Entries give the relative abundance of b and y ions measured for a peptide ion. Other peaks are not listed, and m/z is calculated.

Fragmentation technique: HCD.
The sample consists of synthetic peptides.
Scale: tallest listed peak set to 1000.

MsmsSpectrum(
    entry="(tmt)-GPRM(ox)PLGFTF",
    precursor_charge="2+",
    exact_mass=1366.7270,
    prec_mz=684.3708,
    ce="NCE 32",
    peak_list=[
    (166.086, 390, "y1"),
    (267.134, 1000, "y2"),
    (287.192, 220, "b1"),
    (414.202, 51, "y3"),
    (449.263, 136, "b6++"),
    (477.773, 119, "b7++"),
    (540.346, 203, "b3"),
    (551.307, 458, "b8++"),
    (601.831, 559, "b9++"),
    (681.361, 305, "y6"),
    (687.381, 68, "b4"),
    (897.518, 34, "b6"),
    (954.539, 85, "b7"),
    (1081.550, 68, "y9"),
    (1101.608, 119, "b8")
]
)

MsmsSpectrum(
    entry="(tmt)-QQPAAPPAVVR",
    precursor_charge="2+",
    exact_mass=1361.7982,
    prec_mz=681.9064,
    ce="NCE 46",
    peak_list=[
    (175.119, 670, "y1"),
    (271.176, 20, "y5++"),
    (274.187, 100, "y2"),
    (319.703, 20, "y6++"),
    (358.229, 1000, "b1"),
    (373.256, 50, "y3"),
    (444.293, 30, "y4"),
    (486.287, 760, "b2"),
    (541.346, 110, "y5"),
    (583.340, 80, "b3"),
    (638.398, 400, "y6"),
    (654.377, 420, "b4"),
    (709.436, 110, "y7"),
    (725.414, 520, "b5"),
    (780.473, 70, "y8"),
    (822.467, 10, "b6"),
    (877.525, 410, "y9"),
    (990.557, 20, "b8"),
    (1005.584, 60, "y10")
]
)

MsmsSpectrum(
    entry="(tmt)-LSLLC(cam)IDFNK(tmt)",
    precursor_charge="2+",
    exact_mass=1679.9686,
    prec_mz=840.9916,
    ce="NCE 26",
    peak_list=[
    (343.254, 667, "b1"),
    (543.370, 333, "b3"),
    (637.387, 1000, "y3"),
    (656.454, 667, "b4"),
    (752.414, 333, "y4"),
    (1025.529, 333, "y6"),
    (1044.596, 667, "b7")
]
)

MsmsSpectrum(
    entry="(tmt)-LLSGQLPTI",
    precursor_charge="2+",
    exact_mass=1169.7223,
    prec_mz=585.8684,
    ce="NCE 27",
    peak_list=[
    (132.102, 20, "y1"),
    (233.150, 100, "y2"),
    (330.202, 1000, "y3"),
    (343.254, 30, "b1"),
    (443.286, 40, "y4"),
    (456.338, 20, "b2"),
    (543.370, 30, "b3"),
    (600.392, 20, "b4"),
    (728.450, 330, "b5"),
    (841.534, 580, "b6")
]
)

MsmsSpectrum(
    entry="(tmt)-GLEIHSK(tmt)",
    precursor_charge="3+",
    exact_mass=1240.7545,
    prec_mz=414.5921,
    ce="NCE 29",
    peak_list=[
    (287.192, 10, "b1"),
    (300.687, 400, "y3++"),
    (357.229, 100, "y4++"),
    (376.276, 150, "y1"),
    (390.234, 90, "b5++"),
    (400.276, 120, "b2"),
    (433.750, 60, "b6++"),
    (463.308, 1000, "y2"),
    (529.318, 940, "b3"),
    (600.367, 160, "y3"),
    (642.402, 590, "b4")
]
)

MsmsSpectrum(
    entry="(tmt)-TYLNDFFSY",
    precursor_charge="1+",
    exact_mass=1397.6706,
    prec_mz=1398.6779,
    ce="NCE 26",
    peak_list=[
    (331.218, 90, "b1"),
    (494.281, 190, "b2"),
    (607.365, 280, "b3"),
    (721.408, 200, "b4"),
    (836.435, 1000, "b5"),
    (983.504, 540, "b6"),
    (1068.467, 20, "y8"),
    (1130.572, 570, "b7"),
    (1217.604, 340, "b8")
]
)

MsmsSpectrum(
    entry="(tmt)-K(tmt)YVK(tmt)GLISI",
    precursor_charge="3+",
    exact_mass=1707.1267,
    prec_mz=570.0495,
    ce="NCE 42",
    peak_list=[
    (132.102, 437, "y1"),
    (219.134, 812, "y2"),
    (294.218, 531, "b1++"),
    (332.218, 31, "y3"),
    (375.749, 563, "b2++"),
    (425.284, 500, "b3++"),
    (430.294, 187, "y6++"),
    (587.428, 344, "b1"),
    (603.913, 344, "b4++"),
    (632.423, 1000, "b5++"),
    (688.965, 969, "b6++"),
    (745.507, 156, "b7++"),
    (750.491, 219, "b2"),
    (789.023, 62, "b8++"),
    (849.560, 156, "b3"),
    (859.581, 281, "y6"),
    (958.650, 94, "y7"),
    (1121.713, 156, "y8")
]
)

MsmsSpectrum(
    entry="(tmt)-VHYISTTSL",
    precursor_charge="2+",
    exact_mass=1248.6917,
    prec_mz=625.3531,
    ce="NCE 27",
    peak_list=[
    (132.102, 94, "y1"),
    (219.134, 623, "y2"),
    (320.182, 377, "y3"),
    (329.239, 94, "b1"),
    (371.726, 698, "b4++"),
    (415.242, 755, "b5++"),
    (421.229, 94, "y4"),
    (465.766, 396, "b6++"),
    (466.298, 321, "b2"),
    (508.261, 208, "y5"),
    (516.290, 472, "b7++"),
    (559.806, 340, "b8++"),
    (621.345, 38, "y6"),
    (629.361, 585, "b3"),
    (742.445, 1000, "b4"),
    (784.409, 19, "y7"),
    (829.477, 358, "b5"),
    (930.525, 226, "b6"),
    (1031.572, 132, "b7")
]
)

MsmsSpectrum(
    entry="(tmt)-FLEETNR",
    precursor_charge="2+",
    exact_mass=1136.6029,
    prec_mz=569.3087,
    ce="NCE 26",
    peak_list=[
    (175.119, 580, "y1"),
    (377.239, 290, "b1"),
    (390.210, 810, "y3"),
    (490.323, 230, "b2"),
    (519.252, 590, "y4"),
    (619.365, 700, "b3"),
    (648.295, 180, "y5"),
    (748.408, 1000, "b4"),
    (761.379, 450, "y6"),
    (849.456, 310, "b5"),
    (963.498, 530, "b6")
]
)